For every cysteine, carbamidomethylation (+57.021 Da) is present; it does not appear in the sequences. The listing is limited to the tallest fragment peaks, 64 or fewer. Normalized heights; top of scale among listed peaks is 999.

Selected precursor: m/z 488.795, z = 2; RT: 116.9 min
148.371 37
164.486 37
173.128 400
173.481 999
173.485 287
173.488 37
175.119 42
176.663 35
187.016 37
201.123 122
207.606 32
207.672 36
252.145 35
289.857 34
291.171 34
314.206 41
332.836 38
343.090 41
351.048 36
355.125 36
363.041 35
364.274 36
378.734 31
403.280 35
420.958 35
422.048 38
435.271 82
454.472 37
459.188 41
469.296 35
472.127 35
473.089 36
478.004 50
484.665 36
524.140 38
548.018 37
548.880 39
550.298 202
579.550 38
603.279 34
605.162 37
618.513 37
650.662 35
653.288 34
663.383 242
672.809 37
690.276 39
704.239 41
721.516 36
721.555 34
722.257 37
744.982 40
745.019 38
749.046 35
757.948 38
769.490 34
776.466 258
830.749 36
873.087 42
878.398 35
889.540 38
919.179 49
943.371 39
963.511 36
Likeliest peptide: SLLLDLFR
Assignment confidence: confident
Theoretical neutral mass: 975.5753 Da
Share of listed intensity explained: 30%
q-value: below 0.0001
Protein: Ribosome production factor 2 homolog (CHLRE_03g197000v5, A8IWU0)
Order taken from the database: S1-L2, L6-F7
Interpreted peaks: 173.128: a2, 175.119: y1, 201.123: b2, 314.206: b3, 435.271: y3, 550.298: y4, 663.383: y5, 776.466: y6

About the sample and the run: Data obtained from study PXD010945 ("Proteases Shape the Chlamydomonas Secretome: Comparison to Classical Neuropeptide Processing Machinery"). Organism of origin: Chlamydomonas reinhardtii. Recorded for this sample: material: soluble secretome of mating gametes; extract: SDS-PAGE gel slice, tryptic digest. The digestion used trypsin. Spectra from Orbitrap Fusion, fragmentation method HCD.